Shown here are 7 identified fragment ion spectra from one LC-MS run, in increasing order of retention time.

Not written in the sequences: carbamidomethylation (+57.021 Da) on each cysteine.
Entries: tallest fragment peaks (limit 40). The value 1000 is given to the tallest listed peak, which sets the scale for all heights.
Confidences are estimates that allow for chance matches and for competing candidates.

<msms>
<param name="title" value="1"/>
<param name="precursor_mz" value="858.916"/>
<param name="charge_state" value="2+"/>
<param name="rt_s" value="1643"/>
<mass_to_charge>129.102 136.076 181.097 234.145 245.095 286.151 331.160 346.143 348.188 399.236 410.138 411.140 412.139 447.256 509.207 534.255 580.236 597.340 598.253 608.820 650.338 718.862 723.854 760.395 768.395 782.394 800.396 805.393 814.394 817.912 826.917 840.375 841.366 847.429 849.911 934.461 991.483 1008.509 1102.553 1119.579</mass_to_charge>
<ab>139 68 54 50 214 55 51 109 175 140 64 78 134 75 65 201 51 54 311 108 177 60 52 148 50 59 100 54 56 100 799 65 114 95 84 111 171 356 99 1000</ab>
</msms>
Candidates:
#1 RELPTYSSGKPM[Oxidation]TYA: almost certain
Modifications: oxidation on M12
Ion assignments: Imm-Y at 136.076, int. PM[Oxidation] at 245.095, b2 at 286.151, int. PM[Oxidation]T at 346.143, b3 at 399.236, int. PM[Oxidation]TY at 509.207, y5-CH4SO at 534.255, y5-H2O at 580.236, b5 at 597.340, y5 at 598.253, b11++ at 608.820, b13-H2O++ at 723.854, b6 at 760.395, b14-H2O++ at 805.393, b14++ at 814.394, precursor-CH4SO++ at 826.917, b7 at 847.429, precursor-H2O++ at 849.911, b8 at 934.461, b9 at 991.483, b10-NH3 at 1102.553, b10 at 1119.579

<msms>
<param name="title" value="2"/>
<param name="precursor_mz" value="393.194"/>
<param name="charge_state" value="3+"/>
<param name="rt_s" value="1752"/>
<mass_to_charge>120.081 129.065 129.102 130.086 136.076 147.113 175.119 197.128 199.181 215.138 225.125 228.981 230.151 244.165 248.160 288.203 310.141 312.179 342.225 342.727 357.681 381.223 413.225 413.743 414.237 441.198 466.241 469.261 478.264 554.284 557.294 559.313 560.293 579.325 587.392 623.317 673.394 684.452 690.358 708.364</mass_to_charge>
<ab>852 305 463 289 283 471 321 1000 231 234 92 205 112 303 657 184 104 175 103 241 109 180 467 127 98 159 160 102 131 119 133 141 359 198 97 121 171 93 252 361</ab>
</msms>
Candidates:
#1 M[Oxidation]EVEIFTHR: almost certain
Modifications: oxidation on M1
Ion assignments: Imm-F at 120.081, y1 at 175.119, y2 at 312.179, y3 at 413.225, b4-CH4SO at 441.198, b5-CH4SO at 554.284, y4 at 560.293

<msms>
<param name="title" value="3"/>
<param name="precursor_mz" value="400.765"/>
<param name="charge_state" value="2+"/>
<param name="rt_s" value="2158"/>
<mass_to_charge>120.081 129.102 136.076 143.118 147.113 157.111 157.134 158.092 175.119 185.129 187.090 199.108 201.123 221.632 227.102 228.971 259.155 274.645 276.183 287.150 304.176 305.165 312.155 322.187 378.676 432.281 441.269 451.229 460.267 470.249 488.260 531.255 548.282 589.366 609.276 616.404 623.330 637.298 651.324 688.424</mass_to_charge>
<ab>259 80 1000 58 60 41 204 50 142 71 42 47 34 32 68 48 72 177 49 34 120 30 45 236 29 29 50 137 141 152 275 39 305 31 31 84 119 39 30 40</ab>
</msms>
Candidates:
#1 AIAIATLK: highly likely
Modifications: none
Ion assignments: y1-H2O at 129.102, y1 at 147.113, a2 at 157.134, b2 at 185.129, y4 at 432.281, y6 at 616.404
Likely interfering peptide: RFPSYPEFR/3 at m/z 400.20, with y1 at 175.119, b2 at 304.176, y2 at 322.187, y3 at 451.229, b4 at 488.260, y4 at 548.282, b5 at 651.324

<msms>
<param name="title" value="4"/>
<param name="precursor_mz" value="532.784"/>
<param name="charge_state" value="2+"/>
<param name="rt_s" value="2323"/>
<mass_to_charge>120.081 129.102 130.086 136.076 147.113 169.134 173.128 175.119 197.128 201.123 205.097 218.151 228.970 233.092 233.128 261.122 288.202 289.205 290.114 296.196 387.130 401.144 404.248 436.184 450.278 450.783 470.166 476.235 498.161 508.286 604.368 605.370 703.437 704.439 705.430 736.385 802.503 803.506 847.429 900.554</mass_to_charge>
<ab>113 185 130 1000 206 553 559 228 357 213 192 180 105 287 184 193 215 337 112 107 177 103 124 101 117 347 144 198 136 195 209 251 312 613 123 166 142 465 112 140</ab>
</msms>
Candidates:
#1 SLQFIAEEK: almost certain
Modifications: none
Ion assignments: Imm-F at 120.081, y1-H2O at 129.102, y1-NH3 at 130.086, y1 at 147.113, a2 at 173.128, b2 at 201.123, y4 at 476.235, y6 at 736.385, y7-NH3 at 847.429
Likely interfering peptide: YPVVTVSVAK/2 at m/z 531.81, with y2 at 218.151, b2 at 261.122, y4 at 404.248, y6 at 604.368, y7 at 703.437, y8 at 802.503

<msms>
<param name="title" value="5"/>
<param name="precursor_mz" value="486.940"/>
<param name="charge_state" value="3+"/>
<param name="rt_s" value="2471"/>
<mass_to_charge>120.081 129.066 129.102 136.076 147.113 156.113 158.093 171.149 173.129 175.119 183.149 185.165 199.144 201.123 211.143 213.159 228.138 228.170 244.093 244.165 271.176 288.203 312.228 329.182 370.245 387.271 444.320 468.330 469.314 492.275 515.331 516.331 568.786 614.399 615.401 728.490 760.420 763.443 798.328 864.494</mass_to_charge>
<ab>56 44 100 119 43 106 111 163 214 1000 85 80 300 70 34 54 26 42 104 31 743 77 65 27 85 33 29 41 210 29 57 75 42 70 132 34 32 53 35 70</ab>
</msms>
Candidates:
#1 SIGVTHTGFIITGR: highly likely
Modifications: none
Ion assignments: Imm-F at 120.081, y1-NH3 at 158.093, a2 at 173.129, y1 at 175.119, b2 at 201.123, y5-H2O++ at 271.176, y9-H2O++ at 492.275, y7 at 763.443, y8 at 864.494

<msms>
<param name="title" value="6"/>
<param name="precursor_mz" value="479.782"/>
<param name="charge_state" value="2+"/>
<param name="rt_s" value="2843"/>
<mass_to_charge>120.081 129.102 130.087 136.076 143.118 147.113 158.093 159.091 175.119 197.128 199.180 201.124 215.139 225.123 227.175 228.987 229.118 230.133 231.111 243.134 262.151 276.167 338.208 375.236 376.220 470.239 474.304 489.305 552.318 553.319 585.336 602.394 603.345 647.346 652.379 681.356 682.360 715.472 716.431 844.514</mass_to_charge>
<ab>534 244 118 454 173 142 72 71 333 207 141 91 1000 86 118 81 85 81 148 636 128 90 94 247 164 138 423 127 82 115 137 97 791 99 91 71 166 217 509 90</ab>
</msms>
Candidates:
#1 ELIEVLSR: almost certain
Modifications: none
Ion assignments: y1-NH3 at 158.093, y1 at 175.119, int. LI-CO at 199.180, int. LS at 201.124, a2 at 215.139, b2-H2O at 225.123, int. LI at 227.175, int. EV at 229.118, b2 at 243.134, y2 at 262.151, b3-H2O at 338.208, y3 at 375.236, y4 at 474.304, y5-H2O at 585.336, y5 at 603.345, y6 at 716.431
Likely interfering peptide: LELLLTQK/2 at m/z 479.30, with y1 at 147.113, y3 at 376.220, y4 at 489.305, y6 at 715.472, y7 at 844.514

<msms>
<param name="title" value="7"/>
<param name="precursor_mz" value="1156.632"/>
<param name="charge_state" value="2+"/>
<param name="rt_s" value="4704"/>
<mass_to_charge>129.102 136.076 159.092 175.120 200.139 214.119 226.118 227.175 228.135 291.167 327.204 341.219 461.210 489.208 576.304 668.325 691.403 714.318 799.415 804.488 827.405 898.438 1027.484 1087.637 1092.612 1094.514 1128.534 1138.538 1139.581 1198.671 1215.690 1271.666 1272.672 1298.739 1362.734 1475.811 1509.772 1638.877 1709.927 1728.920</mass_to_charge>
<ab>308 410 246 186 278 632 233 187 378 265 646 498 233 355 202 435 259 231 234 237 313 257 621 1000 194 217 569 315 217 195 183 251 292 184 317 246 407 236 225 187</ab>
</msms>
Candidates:
#1 VNLLYAYLM[Oxidation]QPSVLSSLLSGK: almost certain
Modifications: oxidation on M9
Ion assignments: y1-H2O at 129.102, Imm-Y at 136.076, b2 at 214.119, y3 at 291.167, b3 at 327.204, int. NLL at 341.219, y7 at 691.403, y8 at 804.488, y11 at 1087.637, y12-NH3 at 1198.671, y12 at 1215.690, y13-CH4SO at 1298.739, y13 at 1362.734, y14 at 1475.811, y15 at 1638.877, y16 at 1709.927

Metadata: Sample details: organism: Metallosphaera javensis; material: whole cells; treatment: none (host monoculture). For digestion, trypsin was used. The peptide ions were fragmented by HCD; the mass spectrometer was Orbitrap Exploris 480.